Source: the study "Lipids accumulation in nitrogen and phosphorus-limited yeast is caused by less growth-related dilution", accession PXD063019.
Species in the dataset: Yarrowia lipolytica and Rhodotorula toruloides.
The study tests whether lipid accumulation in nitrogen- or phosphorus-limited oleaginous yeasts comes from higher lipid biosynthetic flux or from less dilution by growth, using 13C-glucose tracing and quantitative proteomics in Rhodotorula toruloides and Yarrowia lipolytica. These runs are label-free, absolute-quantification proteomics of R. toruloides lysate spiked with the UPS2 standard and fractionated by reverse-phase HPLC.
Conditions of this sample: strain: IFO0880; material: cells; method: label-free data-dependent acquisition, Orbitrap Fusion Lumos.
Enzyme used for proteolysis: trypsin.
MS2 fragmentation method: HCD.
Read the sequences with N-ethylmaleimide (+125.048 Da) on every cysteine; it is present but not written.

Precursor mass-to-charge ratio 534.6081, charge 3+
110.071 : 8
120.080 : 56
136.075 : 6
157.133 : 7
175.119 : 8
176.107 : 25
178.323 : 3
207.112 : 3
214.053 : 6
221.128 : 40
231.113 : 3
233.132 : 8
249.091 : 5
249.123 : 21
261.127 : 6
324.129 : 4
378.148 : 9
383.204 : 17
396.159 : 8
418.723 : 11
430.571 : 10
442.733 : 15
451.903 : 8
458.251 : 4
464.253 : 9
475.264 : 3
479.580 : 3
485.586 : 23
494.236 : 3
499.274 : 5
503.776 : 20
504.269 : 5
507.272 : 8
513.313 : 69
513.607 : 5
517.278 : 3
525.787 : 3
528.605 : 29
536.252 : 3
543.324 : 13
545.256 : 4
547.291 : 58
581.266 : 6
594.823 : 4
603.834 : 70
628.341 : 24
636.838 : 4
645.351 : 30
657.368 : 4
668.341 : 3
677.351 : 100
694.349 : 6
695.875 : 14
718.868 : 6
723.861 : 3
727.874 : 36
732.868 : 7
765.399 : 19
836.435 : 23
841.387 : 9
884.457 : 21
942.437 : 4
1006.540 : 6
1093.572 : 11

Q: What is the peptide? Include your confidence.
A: FTM[Oxidation]LSGIAHDPIQR
Conf.: 99%

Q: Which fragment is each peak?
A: y12^2+ 677.351; y11^2+ 603.834; y4 513.313; y10^2+ 547.291; Imm-F 120.080; a2 221.128; y13^2+ 727.874; y12-CH4SO^2+ 645.351; precursor-H2O^3+ 528.605; y5 628.341; y13^3+ 485.586; y7 836.435; b2 249.123; y9^2+ 503.776; y6 765.399; y6^2+ 383.204; y13-CH4SO^2+ 695.875; y7^2+ 418.723; y10 1093.572; b3-H2O 378.148; int. M[Oxidation]L-CO 233.132; Imm-H 110.071; y1 175.119; y12^3+ 451.903; b3 396.159; y9 1006.540; y13-H2O^2+ 718.868; int. M[Oxidation]L 261.127; int. TM[Oxidation] 249.091; b10^2+ 545.256; int. AHD 324.129; y11-H2O^2+ 594.823; y12-H2O^2+ 668.341; y8^2+ 475.264; b10-H2O^2+ 536.252; b2-H2O 231.113